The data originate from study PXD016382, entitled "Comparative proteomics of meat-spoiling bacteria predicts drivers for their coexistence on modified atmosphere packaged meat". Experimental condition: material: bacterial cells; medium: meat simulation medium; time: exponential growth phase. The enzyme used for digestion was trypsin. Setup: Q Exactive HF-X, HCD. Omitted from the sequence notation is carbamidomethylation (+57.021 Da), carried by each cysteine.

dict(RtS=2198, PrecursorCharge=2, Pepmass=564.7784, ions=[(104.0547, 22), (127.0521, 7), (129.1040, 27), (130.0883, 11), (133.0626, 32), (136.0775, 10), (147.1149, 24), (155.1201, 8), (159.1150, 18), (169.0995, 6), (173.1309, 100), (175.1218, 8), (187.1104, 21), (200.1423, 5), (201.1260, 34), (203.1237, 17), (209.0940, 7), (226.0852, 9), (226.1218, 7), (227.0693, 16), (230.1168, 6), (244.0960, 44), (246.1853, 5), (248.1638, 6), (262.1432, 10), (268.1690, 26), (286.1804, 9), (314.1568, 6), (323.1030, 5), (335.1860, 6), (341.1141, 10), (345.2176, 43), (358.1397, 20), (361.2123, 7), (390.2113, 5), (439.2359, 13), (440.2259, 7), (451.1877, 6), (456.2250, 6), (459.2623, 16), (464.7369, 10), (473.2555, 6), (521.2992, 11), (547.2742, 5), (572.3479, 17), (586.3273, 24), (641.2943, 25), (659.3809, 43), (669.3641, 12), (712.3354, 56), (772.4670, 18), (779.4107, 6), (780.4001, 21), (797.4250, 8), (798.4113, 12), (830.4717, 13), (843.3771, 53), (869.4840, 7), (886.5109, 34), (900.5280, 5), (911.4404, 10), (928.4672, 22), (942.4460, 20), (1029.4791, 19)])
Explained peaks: 175.1218 (y1), 439.2359 (y3), 641.2943 (y5), 712.3354 (y6), 843.3771 (y7), 942.4460 (y8), 1029.4791 (y9), 187.1104 (b2), 286.1804 (b3), 169.0995 (b2-H2O), 268.1690 (b3-H2O), 159.1150 (a2), 104.0547 (immonium M), 136.0775 (immonium Y)
Best match: VSVMASDYTR
Match probability: 99%
Backbone bonds with an ion: 7 of 9; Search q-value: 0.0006; Measured neutral mass: 1127.542 Da; Order not fixed by the main ion series: S6-D7, Y8-T9